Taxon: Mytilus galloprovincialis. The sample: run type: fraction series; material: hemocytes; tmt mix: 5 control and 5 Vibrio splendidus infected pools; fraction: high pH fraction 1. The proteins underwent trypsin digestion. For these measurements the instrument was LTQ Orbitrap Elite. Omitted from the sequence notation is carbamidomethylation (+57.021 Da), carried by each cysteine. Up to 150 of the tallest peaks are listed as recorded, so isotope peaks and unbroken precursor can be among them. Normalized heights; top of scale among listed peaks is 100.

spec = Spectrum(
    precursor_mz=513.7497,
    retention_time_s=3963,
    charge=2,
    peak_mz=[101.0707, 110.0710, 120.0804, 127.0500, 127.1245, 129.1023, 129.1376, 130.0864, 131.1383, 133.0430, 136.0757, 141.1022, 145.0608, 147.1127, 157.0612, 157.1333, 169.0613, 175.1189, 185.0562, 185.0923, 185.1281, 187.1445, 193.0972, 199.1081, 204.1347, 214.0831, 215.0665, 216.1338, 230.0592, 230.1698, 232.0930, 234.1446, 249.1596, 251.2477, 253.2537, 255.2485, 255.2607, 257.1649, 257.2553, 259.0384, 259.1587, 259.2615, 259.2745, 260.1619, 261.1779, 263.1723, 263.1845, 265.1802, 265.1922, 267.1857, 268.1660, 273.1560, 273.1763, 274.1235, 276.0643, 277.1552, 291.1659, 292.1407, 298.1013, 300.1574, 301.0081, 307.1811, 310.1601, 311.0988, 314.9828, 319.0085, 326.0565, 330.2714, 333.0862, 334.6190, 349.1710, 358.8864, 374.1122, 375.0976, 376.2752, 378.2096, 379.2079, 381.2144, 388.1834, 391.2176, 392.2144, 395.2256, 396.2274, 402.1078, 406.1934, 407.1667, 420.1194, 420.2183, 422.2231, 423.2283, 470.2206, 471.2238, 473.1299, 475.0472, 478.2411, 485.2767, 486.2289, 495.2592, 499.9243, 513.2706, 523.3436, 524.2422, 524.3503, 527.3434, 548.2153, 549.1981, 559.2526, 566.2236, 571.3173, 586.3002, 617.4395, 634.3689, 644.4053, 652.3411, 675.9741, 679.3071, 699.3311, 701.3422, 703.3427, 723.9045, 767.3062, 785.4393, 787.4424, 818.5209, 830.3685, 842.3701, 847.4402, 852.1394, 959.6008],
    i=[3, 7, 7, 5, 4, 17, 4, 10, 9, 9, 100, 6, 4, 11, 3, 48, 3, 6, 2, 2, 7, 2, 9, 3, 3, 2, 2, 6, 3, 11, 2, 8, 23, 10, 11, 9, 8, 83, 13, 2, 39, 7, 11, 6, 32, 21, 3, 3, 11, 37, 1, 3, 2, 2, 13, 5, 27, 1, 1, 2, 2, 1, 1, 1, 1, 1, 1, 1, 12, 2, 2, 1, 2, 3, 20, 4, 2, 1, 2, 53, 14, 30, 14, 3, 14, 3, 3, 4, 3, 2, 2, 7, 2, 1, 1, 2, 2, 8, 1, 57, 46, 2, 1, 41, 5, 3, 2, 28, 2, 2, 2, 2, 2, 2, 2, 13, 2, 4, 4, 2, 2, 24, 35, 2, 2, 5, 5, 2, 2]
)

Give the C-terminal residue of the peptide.
Lysine (K).

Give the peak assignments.
y1 +K (147.11), y2 +S (234.14), y3 +G (291.17), y4 +D (406.19), y5 +C (566.22), y6 +I (679.31), y7 +Y (842.37), b2 +AL (185.13), y1-H2O (129.10), y1-NH3 (130.09), y2-H2O (216.13), y3-H2O (273.16), y4-H2O (388.18), y5-H2O (548.22), y5-NH3 (549.20), a2 (157.13), int CDG (333.09), int CDGS (420.12), imm(C(cam)) (133.04), imm(Y) (136.08)

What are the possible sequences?
1. ALYICDGSK (high, 99%)

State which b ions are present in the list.
b2.

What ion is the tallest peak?
The peak at m/z 136.0757 is the ion imm(Y), which here means the immonium ion of tyrosine.

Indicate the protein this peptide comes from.
phosphoenolpyruvate carboxykinase (GTP) (MGAL_10B018446, A0A8B6CG53), residues 63 to 71.